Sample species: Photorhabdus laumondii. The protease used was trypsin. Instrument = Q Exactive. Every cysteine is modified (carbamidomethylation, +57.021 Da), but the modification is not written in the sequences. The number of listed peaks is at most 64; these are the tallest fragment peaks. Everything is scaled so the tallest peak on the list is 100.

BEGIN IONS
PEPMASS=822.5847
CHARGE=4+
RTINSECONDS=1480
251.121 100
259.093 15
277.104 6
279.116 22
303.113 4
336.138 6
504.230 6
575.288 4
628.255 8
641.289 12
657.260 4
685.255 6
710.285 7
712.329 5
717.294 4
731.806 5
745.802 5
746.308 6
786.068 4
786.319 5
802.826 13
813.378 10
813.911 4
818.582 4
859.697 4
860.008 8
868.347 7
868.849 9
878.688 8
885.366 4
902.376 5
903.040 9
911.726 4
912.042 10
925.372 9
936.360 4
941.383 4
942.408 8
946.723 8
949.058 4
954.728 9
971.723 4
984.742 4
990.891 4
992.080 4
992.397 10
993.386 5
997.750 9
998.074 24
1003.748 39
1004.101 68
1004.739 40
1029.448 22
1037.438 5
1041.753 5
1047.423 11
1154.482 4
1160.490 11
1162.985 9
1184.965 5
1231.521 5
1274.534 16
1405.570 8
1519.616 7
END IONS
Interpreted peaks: 277.10 -> y2, 504.23 -> y5, 641.29 -> y6, 712.33 -> y7, 813.38 -> y8, 942.41 -> y9, 1029.45 -> y10, 1160.49 -> y11, 1274.53 -> y12, 1405.57 -> y13, 1519.62 -> y14, 1037.44 -> y20^2+, 1162.99 -> y23^2+, 1231.52 -> y24^2+, 903.04 -> y26^3+, 946.72 -> y27^3+, 984.74 -> y28^3+, 1003.75 -> y29^3+, 279.12 -> b2, 336.14 -> b3, 628.26 -> b18^3+, 1047.42 -> b30^3+, 259.09 -> y2-H2O, 1154.48 -> y23-NH3^2+, 251.12 -> a2, 303.11 -> int(MGN)
Possible identities:
- FMGNMNMHGGHGTTTGHNMNMSETAHAGVEE | 99%
Matched intensity: 52%; Bond coverage: 19 of 30; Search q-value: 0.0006; Protein: Ubiquinol oxidase subunit 2 (GPY51_11040, A0A6L9JNS8); Location: 281-311; Organism: Photorhabdus laumondii; Stretches of unproven order: F1-M2, N6-M7, G9-H11, G12-H17, A27-V29